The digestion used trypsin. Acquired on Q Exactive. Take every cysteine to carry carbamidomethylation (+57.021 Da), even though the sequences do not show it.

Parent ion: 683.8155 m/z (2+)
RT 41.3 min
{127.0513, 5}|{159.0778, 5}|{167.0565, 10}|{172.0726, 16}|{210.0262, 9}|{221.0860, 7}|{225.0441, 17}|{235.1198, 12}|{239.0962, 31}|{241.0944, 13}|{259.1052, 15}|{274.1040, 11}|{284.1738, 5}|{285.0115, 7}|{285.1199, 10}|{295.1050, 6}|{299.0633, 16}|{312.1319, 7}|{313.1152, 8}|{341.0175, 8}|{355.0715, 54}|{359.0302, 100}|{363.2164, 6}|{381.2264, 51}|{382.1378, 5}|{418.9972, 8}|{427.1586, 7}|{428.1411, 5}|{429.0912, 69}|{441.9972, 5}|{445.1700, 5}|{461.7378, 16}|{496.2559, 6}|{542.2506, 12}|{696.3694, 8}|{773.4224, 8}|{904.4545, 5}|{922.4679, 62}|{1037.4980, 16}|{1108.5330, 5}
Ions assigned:
m/z 284.1738: y2
m/z 381.2264: y3
m/z 496.2559: y4
m/z 696.3694: y6
m/z 922.4679: y8
m/z 461.7378: y8^2
m/z 1037.4980: y9
m/z 1108.5330: y10
m/z 172.0726: b2
m/z 259.1052: b3
m/z 445.1700: b5
m/z 363.2164: y3-H2O
m/z 904.4545: y8-H2O
m/z 241.0944: b3-H2O
m/z 312.1319: b4-H2O
m/z 313.1152: b4-NH3
m/z 427.1586: b5-H2O
m/z 428.1411: b5-NH3
m/z 274.1040: SAD internal
m/z 542.2506: PESLD internal
Match: GNSADPESLDPHK
Probability correct: 0.99
Close rivals: none
Mods: none | Molecular formula: C56H87N17O23 | Theoretical neutral mass: 1365.6161 Da | Error: +0.3 ppm | Observed mass: 1365.616 Da